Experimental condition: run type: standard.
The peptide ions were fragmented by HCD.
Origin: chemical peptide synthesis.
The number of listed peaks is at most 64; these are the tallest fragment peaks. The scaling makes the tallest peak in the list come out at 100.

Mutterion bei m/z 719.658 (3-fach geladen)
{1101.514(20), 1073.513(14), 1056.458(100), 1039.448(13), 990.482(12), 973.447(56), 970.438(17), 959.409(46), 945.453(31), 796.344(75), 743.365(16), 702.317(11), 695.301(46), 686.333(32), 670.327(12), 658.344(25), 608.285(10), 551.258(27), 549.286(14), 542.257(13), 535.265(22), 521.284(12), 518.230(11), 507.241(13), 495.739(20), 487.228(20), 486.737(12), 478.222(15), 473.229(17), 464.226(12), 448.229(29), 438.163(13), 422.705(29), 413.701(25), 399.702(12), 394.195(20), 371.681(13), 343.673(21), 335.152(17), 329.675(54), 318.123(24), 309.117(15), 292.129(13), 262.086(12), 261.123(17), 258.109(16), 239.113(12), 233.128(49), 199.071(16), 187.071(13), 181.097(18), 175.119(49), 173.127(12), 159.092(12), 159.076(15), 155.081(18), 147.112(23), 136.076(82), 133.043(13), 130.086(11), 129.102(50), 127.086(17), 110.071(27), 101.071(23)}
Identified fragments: y1 175.119; y2 335.152; y4 535.265; y5 695.301; y6 796.344; y7 959.409; y8 1056.458; b2 292.129; b3 448.229; b4 549.286; b5 686.333; b5^2+ 343.673; b6^2+ 394.195; b7^2+ 422.705; b8 973.447; b8^2+ 487.228; b9 1101.514; b9^2+ 551.258; y2-17 318.123; y4-17 518.230; y8-17 1039.448; b7-18^2+ 413.701; b8-18^2+ 478.222; b9-18^2+ 542.257; a4 521.284; a5 658.344; a8 945.453; a9 1073.513; internal-TG 159.076; internal-GE 187.071; internal-PY-28 233.128; internal-TH 239.113; internal-EQ 258.109; internal-PY 261.123; internal-TC(cam) 262.086; imm Q 101.071; imm H 110.071; imm C(cam) 133.043; imm Y 136.076
Assignment: YQRTHTGEQPYTC(cam)SIC(cam)R [99%]
Mods: carbamidomethylation on C13 and carbamidomethylation on C16; Molecular formula: C89H137N29O30S2; Theoretical neutral mass: 2155.9528 Da; Explained intensity: 72%; Order not fixed by the main ion series: Y1-Q2, S14-I15